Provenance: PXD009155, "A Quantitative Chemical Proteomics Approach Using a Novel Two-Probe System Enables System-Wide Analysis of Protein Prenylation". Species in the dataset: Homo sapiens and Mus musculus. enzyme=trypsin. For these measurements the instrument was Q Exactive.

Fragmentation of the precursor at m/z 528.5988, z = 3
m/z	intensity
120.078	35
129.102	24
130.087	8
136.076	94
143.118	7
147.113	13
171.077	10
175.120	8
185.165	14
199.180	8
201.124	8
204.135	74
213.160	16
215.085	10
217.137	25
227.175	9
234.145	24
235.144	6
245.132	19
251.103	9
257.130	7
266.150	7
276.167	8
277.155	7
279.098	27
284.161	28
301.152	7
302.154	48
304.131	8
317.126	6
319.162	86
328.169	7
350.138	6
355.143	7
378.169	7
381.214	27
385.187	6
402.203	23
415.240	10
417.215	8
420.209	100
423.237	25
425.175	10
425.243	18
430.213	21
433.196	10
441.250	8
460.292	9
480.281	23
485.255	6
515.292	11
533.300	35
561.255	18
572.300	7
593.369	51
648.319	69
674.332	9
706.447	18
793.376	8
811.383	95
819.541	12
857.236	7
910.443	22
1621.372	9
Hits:
#1 GAMGIMLVYDITN(+0.98)GK (confident, 99%)
Modified residues: deamidation on N13
Chemical formula: C69H114N16O22S2
Intensity explained: 66%
Bonds covered: 11 of 14
Neutral mass: 1582.775 Da
Annotation: 147.113 is y1 +K | 204.135 is y2 +G | 319.162 is y3 +N(+0.98) | 420.209 is y4 +T | 533.300 is y5 +I | 648.319 is y6 +D | 811.383 is y7 +Y | 910.443 is y8 +V | 317.126 is b4 | 430.213 is b5 +I | 561.255 is b6 +M | 674.332 is b7 +L | 129.102 is y1-H2O | 130.087 is y1-NH3 | 301.152 is y3-H2O | 402.203 is y4-H2O | 793.376 is y7-H2O | 185.165 is int LV-CO | 213.160 is int LV | 217.137 is int IM-CO | 245.132 is int IM | 251.103 is int YD-CO | 279.098 is int YD | 302.154 is int MGI | 378.169 is int VYD | 415.240 is int GIML | 433.196 is int MGIM | 136.076 is imm Y